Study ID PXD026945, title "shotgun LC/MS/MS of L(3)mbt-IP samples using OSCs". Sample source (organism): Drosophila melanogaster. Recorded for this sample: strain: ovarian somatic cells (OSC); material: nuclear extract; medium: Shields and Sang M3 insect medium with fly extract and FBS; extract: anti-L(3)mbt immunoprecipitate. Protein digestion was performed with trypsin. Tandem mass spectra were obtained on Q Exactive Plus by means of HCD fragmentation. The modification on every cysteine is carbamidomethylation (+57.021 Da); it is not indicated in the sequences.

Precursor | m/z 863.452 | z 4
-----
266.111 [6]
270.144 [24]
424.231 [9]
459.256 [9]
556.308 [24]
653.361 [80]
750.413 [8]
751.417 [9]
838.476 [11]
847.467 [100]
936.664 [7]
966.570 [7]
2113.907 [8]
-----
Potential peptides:
1) GLGQQIAAVKPEPEWLQGDEATVSVPPPPPQSK (0.60)
2) something else (0.40)
Observed mass: 3449.779 Da
Assigned peaks: 459.256 [y4]; 556.308 [y5]; 653.361 [y6]; 750.413 [y7]; 847.467 [y8]; 838.476 [b9]; 966.570 [b10]; 270.144 [y5-NH3++]